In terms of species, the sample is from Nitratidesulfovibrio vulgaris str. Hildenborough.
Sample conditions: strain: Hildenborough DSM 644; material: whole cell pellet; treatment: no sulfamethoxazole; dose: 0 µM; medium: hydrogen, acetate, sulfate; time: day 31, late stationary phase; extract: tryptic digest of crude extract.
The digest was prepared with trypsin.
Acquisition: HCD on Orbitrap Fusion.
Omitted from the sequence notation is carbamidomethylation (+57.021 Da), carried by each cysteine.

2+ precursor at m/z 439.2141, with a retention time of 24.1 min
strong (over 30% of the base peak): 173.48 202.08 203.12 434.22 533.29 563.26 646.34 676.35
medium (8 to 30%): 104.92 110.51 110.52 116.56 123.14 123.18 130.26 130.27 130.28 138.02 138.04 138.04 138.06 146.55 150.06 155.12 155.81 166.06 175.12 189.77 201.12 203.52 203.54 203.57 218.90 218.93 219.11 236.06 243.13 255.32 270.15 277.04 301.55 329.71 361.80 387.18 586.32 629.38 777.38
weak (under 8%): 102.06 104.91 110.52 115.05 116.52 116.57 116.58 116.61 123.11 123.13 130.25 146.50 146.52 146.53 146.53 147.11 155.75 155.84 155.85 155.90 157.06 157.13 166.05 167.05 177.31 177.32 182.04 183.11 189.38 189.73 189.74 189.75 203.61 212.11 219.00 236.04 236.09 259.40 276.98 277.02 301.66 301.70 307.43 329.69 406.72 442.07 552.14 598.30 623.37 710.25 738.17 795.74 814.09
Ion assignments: y1 (175.12) | y4 (434.22) | y5 (563.26) | y6 (676.35) | b2 (202.08) | y7-NH3 2+ (387.18) | imm. E (102.06)
Candidate peptides:
#1 SNIEGMAR | 0.95
Modified residues: none
Calculated mass: 876.4124 Da
Explained intensity: 22%
Bond coverage: 4 of 7
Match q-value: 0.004
Species: Nitratidesulfovibrio vulgaris